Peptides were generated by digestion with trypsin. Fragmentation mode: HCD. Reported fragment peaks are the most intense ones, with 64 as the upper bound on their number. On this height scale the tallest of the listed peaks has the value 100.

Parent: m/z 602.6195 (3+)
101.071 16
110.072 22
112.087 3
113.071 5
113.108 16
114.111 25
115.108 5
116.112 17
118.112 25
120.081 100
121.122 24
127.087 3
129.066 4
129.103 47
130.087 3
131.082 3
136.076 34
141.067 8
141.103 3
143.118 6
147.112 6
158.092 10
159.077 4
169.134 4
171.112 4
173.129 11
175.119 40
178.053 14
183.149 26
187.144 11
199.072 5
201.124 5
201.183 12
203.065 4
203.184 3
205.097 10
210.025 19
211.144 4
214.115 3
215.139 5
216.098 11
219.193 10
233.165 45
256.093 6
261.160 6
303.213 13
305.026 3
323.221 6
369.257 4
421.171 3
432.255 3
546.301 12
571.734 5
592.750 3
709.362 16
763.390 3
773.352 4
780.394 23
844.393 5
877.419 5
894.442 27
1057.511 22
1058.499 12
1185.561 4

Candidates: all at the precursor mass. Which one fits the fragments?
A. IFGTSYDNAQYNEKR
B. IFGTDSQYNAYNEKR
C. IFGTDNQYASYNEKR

B - IFGTDSQYNAYNEKR.

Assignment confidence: very strong
Marked peaks: {"175.119": "y1", "303.213": "y2", "432.255": "y3", "546.301": "y4", "709.362": "y5", "780.394": "y6", "894.442": "y7", "1057.511": "y8", "1185.561": "y9", "773.352": "y13++", "261.160": "b2", "158.092": "y1-NH3", "877.419": "y7-NH3", "233.165": "a2", "131.082": "int(GT-CO)", "141.067": "int(GT-H2O)", "159.077": "int(GT)", "203.065": "int(DS)", "205.097": "int(FG)", "216.098": "int(SQ)", "421.171": "int(FGTD)", "101.071": "Imm-Q", "112.087": "Imm-R-NH3", "120.081": "Imm-F", "136.076": "Imm-Y"}